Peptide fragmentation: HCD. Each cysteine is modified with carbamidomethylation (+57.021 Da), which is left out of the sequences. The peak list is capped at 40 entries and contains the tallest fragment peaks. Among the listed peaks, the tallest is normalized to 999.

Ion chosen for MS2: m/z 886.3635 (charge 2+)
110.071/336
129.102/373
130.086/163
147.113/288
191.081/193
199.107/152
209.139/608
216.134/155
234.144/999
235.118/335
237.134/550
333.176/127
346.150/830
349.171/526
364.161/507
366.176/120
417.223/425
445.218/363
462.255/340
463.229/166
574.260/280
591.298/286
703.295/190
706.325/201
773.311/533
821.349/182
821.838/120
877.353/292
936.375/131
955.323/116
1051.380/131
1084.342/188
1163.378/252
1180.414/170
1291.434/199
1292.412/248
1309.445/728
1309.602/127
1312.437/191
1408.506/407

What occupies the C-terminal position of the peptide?
The residue is lysine (K).

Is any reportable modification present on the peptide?
No reportable modification.

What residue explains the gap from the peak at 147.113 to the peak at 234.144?
The step is 87.031; serine (S) has residue mass 87.032 and matches it.

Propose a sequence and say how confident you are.
EPHVEEDDDDELDSK [99%]

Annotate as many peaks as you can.
| m/z | ion |
|---|---|
| 110.071 | imm. H |
| 129.102 | y1-H2O |
| 130.086 | y1-NH3 |
| 147.113 | y1 |
| 199.107 | a2 |
| 209.139 | HV-CO internal |
| 216.134 | y2-H2O |
| 234.144 | y2 |
| 235.118 | PH internal |
| 237.134 | HV internal |
| 346.150 | b3-H2O |
| 349.171 | y3 |
| 364.161 | b3 |
| 366.176 | HVE internal |
| 445.218 | b4-H2O |
| 462.255 | y4 |
| 463.229 | b4 |
| 574.260 | b5-H2O |
| 591.298 | y5 |
| 706.325 | y6 |
| 773.311 | y13++ |
| 821.349 | y7 |
| 821.838 | y14++ |
| 877.353 | precursor-H2O++ |
| 936.375 | y8 |

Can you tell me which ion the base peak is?
Peak at m/z 234.144, assigned y2: the last 2 residues (SK), charge 1+.

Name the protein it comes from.
Rho GDP-dissociation inhibitor 2 (ARHGDIB, P52566), residues 7 to 21.

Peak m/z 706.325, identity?
The peak at m/z 706.325 is the ion y6, which here means the last 6 residues (DELDSK), charge 1+.

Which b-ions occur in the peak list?
b3 and b4.